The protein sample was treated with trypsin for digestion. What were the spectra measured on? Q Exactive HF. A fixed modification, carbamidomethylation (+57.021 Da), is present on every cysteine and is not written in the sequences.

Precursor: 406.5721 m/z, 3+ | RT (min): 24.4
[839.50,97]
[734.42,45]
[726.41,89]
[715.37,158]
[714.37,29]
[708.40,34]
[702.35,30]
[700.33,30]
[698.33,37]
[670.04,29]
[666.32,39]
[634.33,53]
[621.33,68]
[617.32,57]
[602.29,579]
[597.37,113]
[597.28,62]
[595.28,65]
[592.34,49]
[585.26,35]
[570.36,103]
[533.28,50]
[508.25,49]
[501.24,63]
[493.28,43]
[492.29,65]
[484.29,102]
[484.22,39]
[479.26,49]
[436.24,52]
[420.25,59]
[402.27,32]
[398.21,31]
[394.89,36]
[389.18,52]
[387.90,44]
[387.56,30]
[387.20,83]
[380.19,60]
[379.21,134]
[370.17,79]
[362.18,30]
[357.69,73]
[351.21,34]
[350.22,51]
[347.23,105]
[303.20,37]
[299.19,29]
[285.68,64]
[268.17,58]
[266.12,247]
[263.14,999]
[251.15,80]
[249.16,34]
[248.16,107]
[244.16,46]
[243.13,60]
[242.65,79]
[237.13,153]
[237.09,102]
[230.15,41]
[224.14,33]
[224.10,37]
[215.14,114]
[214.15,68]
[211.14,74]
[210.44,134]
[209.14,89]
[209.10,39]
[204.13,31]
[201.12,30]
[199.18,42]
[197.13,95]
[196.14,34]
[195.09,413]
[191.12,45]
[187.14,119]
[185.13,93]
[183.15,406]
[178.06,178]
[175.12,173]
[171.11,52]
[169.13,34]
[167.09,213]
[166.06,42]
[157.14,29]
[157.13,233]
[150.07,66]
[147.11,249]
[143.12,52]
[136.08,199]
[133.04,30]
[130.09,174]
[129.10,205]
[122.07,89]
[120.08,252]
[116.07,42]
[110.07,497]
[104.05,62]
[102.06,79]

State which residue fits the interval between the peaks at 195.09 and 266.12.
The spacing comes out at 71.03. That corresponds to alanine (A), residue mass 71.04.

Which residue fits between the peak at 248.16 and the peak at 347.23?
Difference 99.07, in line with valine (V) (residue mass 99.07).

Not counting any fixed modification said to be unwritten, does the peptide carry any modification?
No, nothing to report.

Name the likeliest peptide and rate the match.
- GHAILEIHVTK 99%

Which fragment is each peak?
y1: 147.11
y2: 248.16
y3: 347.23
y4: 484.29
y4^2: 242.65
y5: 597.37
y5^2: 299.19
y6: 726.41
y7: 839.50
y7^2: 420.25
y10^3: 387.56
b2: 195.09
b3: 266.12
b4: 379.21
b5: 492.29
b6: 621.33
b7: 734.42
b8^2: 436.24
y1-18: 129.10
y1-17: 130.09
y2-18: 230.15
y2-17^2: 116.07
y6-18: 708.40
a2: 167.09
a4: 351.21
internal IHV: 350.22
internal EIH-18: 362.18
internal EIH: 380.19
internal EIHV: 479.26
internal LEIH: 493.28
Imm-E: 102.06
Imm-H: 110.07